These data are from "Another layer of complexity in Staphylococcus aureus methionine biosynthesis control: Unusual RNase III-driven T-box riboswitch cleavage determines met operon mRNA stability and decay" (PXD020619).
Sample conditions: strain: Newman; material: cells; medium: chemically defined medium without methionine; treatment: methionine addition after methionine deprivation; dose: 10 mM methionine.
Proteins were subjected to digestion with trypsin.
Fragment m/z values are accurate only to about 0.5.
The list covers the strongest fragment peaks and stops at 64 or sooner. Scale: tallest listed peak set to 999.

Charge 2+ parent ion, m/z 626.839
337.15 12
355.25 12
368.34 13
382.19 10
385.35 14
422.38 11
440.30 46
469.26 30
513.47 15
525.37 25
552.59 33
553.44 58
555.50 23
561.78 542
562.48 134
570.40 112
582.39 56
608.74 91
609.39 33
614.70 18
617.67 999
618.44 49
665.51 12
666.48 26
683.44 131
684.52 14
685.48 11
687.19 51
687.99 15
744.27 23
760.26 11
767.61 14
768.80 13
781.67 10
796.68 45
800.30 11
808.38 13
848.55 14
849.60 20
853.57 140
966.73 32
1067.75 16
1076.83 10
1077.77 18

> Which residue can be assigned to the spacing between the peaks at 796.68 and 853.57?
Gap: 56.89 | Match: glycine (G) | Residue mass: 57.02

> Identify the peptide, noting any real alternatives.
QGTIGLITYMR - confident, 99%

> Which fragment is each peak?
440.30 b5-NH3, 469.26 y3, 525.37 y9-H2O^2+, 570.40 y4 or b6, 617.67 p-H2O^2+, 683.44 y5 or b7, 796.68 y6, 853.57 y7, 966.73 y8

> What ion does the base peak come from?
At m/z 617.67: p-H2O^2+, corresponding to the whole peptide after loss of water.

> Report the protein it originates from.
DNA topoisomerase 1 (topA, Q06AK7), residues 290 to 300; the same sequence is also encoded elsewhere (other genes: 2).

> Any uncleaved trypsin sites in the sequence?
No missed sites.

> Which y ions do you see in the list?
y3, y6, y7 and y8.